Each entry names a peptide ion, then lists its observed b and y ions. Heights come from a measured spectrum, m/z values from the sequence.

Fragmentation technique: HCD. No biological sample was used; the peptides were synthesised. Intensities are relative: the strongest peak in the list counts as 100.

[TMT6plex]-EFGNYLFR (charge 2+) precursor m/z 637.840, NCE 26
175.119[100] "y1"
322.187[7] "y2"
359.213[57] "b1"
435.271[5] "y3"
506.281[21] "b2"
598.335[7] "y4"
677.346[35] "b4"
769.399[18] "y6"
840.409[77] "b5"
916.468[65] "y7"
953.493[88] "b6"
1100.561[76] "b7"

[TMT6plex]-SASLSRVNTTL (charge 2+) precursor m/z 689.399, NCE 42
132.102[11] "y1"
233.150[34] "y2"
317.202[62] "b1"
334.197[2] "y3"
388.239[37] "b2"
416.248[48] "b6++"
465.782[4] "b7++"
475.271[88] "b3"
522.804[14] "b8++"
547.309[3] "y5"
573.327[12] "b9++"
588.355[100] "b4"
623.851[53] "b10++"
675.387[42] "b5"
703.410[7] "y6"
790.442[19] "y7"
831.489[2] "b6"
903.526[11] "y8"
990.558[18] "y9"
1044.600[4] "b8"
1061.595[21] "y10"

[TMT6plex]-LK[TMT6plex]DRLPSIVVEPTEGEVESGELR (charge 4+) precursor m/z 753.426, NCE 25
175.119[2] "y1"
288.203[5] "y2"
343.254[1] "b1"
395.209[3] "y7++"
408.273[2] "b3++"
417.246[2] "y3"
474.267[7] "y4"
494.325[8] "b9+++"
527.348[16] "b10+++"
552.762[2] "y10++"
561.299[23] "y5"
570.362[59] "b11+++"
602.713[9] "b12+++"
636.396[14] "b13+++"
651.812[35] "y12++"
679.410[16] "b14+++"
690.342[35] "y6"
691.450[3] "b8++"
698.417[15] "b15+++"
716.334[2] "y13++"
740.984[17] "b9++"
741.431[36] "b16+++"
774.454[11] "b17+++"
789.410[25] "y7"
790.519[20] "b10++"
817.468[9] "b18+++"
846.479[2] "b19+++"
855.040[100] "b11++"
918.453[7] "y8"
954.090[12] "b13++"
975.474[26] "y9"
1018.611[12] "b14++"
1047.122[9] "b15++"
1104.517[10] "y10"
1111.643[22] "b16++"
1205.564[5] "y11"
1302.617[14] "y12"
1431.660[1] "y13"

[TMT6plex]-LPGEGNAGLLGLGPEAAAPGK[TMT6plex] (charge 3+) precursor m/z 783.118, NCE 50
265.679[3] "y3++"
343.254[76] "b1"
376.276[45] "y1"
433.297[30] "y2"
440.307[3] "b2"
497.328[19] "b3"
530.350[100] "y3"
601.387[21] "y4"
626.371[25] "b4"
672.424[9] "y5"
683.393[21] "b5"
743.461[4] "y6"
797.435[29] "b6"
868.473[12] "b7"
925.494[52] "b8"
1038.578[13] "b9"
1151.662[3] "b10"
1208.684[2] "b11"

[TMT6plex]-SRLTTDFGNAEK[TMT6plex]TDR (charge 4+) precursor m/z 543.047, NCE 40
175.119[100] "y1"
237.155[12] "b2++"
293.697[4] "b3++"
317.202[6] "b1"
374.729[14] "y4++"
391.194[6] "y3"
452.258[95] "b6++"
474.769[10] "y6++"
525.793[7] "b7++"
531.791[11] "y7++"
554.303[14] "b8++"
560.301[28] "y8++"
611.325[30] "b9++"
633.836[49] "y9++"
646.843[6] "b10++"
665.690[26] "b14+++"
691.349[15] "y10++"
711.365[8] "b11++"
741.873[9] "y11++"
792.397[5] "y12++"
903.510[7] "b6"

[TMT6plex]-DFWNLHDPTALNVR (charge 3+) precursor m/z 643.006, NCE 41
175.119[19] "y1"
274.187[4] "y2"
345.197[29] "b1"
388.230[3] "y3"
492.266[43] "b2"
501.314[5] "y4"
521.769[1] "b6++"
572.352[9] "y5"
579.282[5] "b7++"
673.399[9] "y6"
678.345[33] "b3"
770.452[100] "y7"
792.388[79] "b4"
885.479[9] "y8"
905.472[16] "b5"
1022.538[3] "y9"

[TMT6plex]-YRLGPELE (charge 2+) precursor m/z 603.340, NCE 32
148.060[11] "y1"
261.145[20] "y2"
360.224[6] "b4++"
393.234[3] "b1"
408.750[5] "b5++"
473.271[100] "b6++"
487.240[7] "y4"
529.813[40] "b7++"
549.335[6] "b2"
657.345[2] "y6"
662.419[3] "b3"
719.440[3] "b4"
813.446[5] "y7"
945.536[10] "b6"

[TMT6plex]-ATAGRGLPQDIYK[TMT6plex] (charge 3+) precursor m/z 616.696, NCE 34
301.207[8] "b1"
343.711[8] "b5++"
372.222[4] "b6++"
376.276[22] "y1"
384.229[1] "y4++"
402.255[4] "b2"
428.764[6] "b7++"
473.292[4] "b3"
477.290[1] "b8++"
496.784[16] "y6++"
530.314[3] "b4"
539.339[29] "y2"
541.319[6] "b9++"
598.833[100] "b10++"
652.423[44] "y3"
655.375[7] "b11++"
688.398[5] "y10++"
723.917[5] "y11++"
736.907[5] "b12++"
767.450[13] "y4"
774.441[10] "y12++"
856.520[3] "b7"
895.509[2] "y5"
992.561[10] "y6"
1162.667[2] "y8"
1196.658[3] "b10"